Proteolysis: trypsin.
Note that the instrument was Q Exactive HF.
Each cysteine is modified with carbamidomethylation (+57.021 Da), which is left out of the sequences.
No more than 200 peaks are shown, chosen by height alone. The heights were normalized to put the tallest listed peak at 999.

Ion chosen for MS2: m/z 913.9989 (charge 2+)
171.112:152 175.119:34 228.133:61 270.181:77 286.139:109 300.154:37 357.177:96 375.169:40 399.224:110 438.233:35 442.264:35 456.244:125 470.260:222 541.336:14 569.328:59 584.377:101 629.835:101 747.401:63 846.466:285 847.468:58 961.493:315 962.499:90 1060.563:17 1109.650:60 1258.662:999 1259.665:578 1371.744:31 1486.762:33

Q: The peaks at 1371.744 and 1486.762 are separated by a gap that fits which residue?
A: gap=115.018; residue=aspartate (D); residue mass=115.027

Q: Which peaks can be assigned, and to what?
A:
| m/z | ion |
|---|---|
| 175.12 | y1 +R |
| 846.47 | y8 |
| 961.49 | y9 +D |
| 1060.56 | y10 +V |
| 1258.66 | y12 +PT |
| 629.84 | y12++ |
| 1371.74 | y13 +L |
| 1486.76 | y14 +D |
| 171.11 | b2 +VA |
| 270.18 | b3 +V |
| 456.24 | b5 +AD |
| 569.33 | b6 +L |
| 438.23 | b5-H2O |
| 541.34 | a6 |
| 286.14 | int. VAD |
| 300.15 | int. ADL |
| 357.18 | int. AVAD |
| 399.22 | int. VADL |
| 847.47 | y8 isotope |
| 962.50 | y9 isotope |
| 1259.67 | y12 isotope |

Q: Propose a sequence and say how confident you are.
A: VAVADLPTVDTALEVTGR
Match confidence: confident, 99%

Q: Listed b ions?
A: b2, b3, b5 and b6.